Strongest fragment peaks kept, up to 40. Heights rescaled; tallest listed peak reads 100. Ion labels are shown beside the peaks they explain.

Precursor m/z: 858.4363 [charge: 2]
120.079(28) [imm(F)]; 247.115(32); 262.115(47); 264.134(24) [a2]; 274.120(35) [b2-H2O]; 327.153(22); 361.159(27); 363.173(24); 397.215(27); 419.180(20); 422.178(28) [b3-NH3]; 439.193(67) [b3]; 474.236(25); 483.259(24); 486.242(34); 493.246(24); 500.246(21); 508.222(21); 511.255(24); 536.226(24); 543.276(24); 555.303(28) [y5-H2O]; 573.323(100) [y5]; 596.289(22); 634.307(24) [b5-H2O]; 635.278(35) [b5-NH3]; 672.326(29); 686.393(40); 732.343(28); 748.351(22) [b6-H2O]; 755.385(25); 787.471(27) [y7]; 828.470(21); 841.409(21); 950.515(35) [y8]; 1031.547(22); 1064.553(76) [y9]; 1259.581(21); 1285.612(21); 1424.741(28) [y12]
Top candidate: QYFNVNYTLPLSEK
Estimated confidence: 0.90
Other possibilities: -
Mods: none; Theoretical neutral mass: 1714.8566 Da; Mass error: +0.8 ppm; Share of listed intensity explained: 46%; Bond coverage: 6 of 13; Neutral mass: 1714.858 Da; Order not shown by the fragments: Q1-Y2, N4-V5, T8-L9, P10-K14

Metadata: Experimental condition: organism: marine sediment microbial community; material: marine sediment proteome. Proteins were digested with trypsin. Run on TripleTOF 5600.